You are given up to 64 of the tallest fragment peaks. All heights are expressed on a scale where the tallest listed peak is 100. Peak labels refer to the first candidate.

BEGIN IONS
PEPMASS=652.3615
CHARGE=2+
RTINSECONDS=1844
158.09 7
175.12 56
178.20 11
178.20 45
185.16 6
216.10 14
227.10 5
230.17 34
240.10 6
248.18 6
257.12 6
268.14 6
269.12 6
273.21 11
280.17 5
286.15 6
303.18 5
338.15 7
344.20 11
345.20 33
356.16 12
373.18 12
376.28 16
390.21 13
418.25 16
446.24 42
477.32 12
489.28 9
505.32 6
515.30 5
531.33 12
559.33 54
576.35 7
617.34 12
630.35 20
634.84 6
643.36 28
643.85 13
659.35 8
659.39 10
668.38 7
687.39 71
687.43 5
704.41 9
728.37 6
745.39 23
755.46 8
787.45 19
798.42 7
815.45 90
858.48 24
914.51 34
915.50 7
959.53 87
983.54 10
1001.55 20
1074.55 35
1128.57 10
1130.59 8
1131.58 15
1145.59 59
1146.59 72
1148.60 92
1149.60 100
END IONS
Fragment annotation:
- 175.12: y_1 +R
- 303.18: y_2 +Q
- 390.21: y_3 +S
- 489.28: y_4 +V
- 617.34: y_5 +Q
- 745.39: y_6 +Q
- 858.48: y_7 +I
- 959.53: y_8 +T
- 345.20: b_1 +[TMT6plex]-D
- 446.24: b_2 +T
- 559.33: b_3 +I
- 687.39: b_4 +Q
- 815.45: b_5 +Q
- 914.51: b_6 +V
- 1001.55: b_7 +S
- 158.09: y_1-NH3
- 286.15: y_2-NH3
- 373.18: y_3-NH3
- 728.37: y_6-NH3
- 798.42: b_5-NH3
- 983.54: b_7-H2O
- 418.25: a_2
- 531.33: a_3
- 659.39: a_4
- 787.45: a_5
- 643.36: prec-H2O^2
- 643.85: prec-NH3^2
- 216.10: int(SQ)
- 257.12: int(QQ)
- 230.17: intact tag
Proposed sequence: [TMT6plex]-DTIQQVSQR
Est. probability: 99%
Formula: C51[13C]4H95N16[15N]O19 | Theoretical neutral mass: 1302.7095 Da | Bonds covered: 8 of 8 | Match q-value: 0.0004 | Taxon: Mus musculus | Stretches of unproven order: none

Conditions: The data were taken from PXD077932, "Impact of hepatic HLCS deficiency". Source species: Mus musculus. Conditions of this sample: run type: fraction series; material: liver; genotype: Hlcs floxed; time: 24 h fasted; tmt mix: eGFP-injected control and iCre-injected Hlcs liver knockout; fraction: 23. Protein digestion was performed with trypsin. How were the spectra acquired? On Orbitrap Fusion Lumos, using HCD.